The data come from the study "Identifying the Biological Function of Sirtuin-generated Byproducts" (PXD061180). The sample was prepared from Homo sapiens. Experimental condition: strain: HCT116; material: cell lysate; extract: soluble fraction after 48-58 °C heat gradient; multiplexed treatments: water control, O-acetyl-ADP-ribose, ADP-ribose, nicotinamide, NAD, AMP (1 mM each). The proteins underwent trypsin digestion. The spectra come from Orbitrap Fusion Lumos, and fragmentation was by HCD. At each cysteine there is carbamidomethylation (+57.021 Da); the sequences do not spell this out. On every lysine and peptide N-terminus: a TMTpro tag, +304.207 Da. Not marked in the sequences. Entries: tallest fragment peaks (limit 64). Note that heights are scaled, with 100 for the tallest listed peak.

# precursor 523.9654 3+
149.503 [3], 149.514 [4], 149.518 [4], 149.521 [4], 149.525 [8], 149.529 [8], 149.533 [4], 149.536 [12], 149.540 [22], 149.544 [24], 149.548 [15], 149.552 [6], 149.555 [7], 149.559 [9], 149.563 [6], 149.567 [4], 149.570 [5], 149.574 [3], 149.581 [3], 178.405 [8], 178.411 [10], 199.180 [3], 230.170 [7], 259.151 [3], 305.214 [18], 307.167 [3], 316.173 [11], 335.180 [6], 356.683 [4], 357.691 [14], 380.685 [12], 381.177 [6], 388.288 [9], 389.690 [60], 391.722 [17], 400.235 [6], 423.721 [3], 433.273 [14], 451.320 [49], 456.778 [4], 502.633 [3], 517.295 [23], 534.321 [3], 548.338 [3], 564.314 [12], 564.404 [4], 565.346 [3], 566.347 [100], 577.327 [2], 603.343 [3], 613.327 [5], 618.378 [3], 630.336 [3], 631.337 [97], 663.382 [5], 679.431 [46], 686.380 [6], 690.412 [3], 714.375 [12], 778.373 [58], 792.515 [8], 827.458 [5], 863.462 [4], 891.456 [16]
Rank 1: PDNM(+15.99)LLDK [0.99]
Chemical formula: C56[13C]14H118N12[15N]4O21S
Monoisotopic mass: 1568.8729 Da
Share of listed intensity explained: 53%
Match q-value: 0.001
Order not shown by the fragments: P1-D2
Fragment annotation:
cleaved tag	305.214
y1	451.320
p-CH4SO(3+)	502.633
b2	517.295
y2-H2O	548.338
y2	566.347
a3	603.343
b3-H2O	613.327
b3	631.337
y3	679.431
b4-CH4SO	714.375
b4	778.373
y4	792.515
b5-CH4SO	827.458
a5	863.462
b5	891.456